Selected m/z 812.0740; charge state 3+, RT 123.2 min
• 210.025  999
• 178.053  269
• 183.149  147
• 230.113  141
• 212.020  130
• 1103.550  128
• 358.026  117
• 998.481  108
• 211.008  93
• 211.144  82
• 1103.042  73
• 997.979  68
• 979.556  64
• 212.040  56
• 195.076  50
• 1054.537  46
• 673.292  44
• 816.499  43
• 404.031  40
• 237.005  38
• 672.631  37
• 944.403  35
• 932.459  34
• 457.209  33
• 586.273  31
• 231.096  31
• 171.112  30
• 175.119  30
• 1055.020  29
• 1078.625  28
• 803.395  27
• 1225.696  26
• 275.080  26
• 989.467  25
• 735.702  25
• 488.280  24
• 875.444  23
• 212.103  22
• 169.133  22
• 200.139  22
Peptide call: TQPIMDTDGSYFVYSKLNVQK [0.90]
Precursor error: +4.7 ppm
Intensity explained: 25%
Bond coverage: 8 of 20
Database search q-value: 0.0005
Termini: one end was not made by the enzyme
Interpreted peaks:
• 210.025  999 <unknown>
• 178.053  269 <unknown>
• 183.149  147 <unknown>
• 230.113  141 <b2>
• 212.020  130 <unknown>
• 1103.550  128 <y19++ iso1>
• 358.026  117 <unknown>
• 998.481  108 <y17++ iso1>
• 211.008  93 <unknown>
• 211.144  82 <unknown>
• 1103.042  73 <y19++>
• 997.979  68 <y17++>
• 979.556  64 <y8>
• 212.040  56 <unknown>
• 195.076  50 <unknown>
• 1054.537  46 <unknown>
• 673.292  44 <unknown>
• 816.499  43 <y7>
• 404.031  40 <unknown>
• 237.005  38 <unknown>
• 672.631  37 <unknown>
• 944.403  35 <unknown>
• 932.459  34 <y16++>
• 457.209  33 <unknown>
• 586.273  31 <unknown>
• 231.096  31 <unknown>
• 171.112  30 <unknown>
• 175.119  30 <unknown>
• 1055.020  29 <unknown>
• 1078.625  28 <y9>
• 803.395  27 <unknown>
• 1225.696  26 <y10>
• 275.080  26 <unknown>
• 989.467  25 <y17-NH3++>
• 735.702  25 <y19+++>
• 488.280  24 <y4>
• 875.444  23 <unknown>
• 212.103  22 <b2-H2O>
• 169.133  22 <unknown>
• 200.139  22 <unknown>

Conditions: The study's record names Homo sapiens and Mus musculus. Digest: trypsin. Tandem mass spectra were obtained on Q Exactive.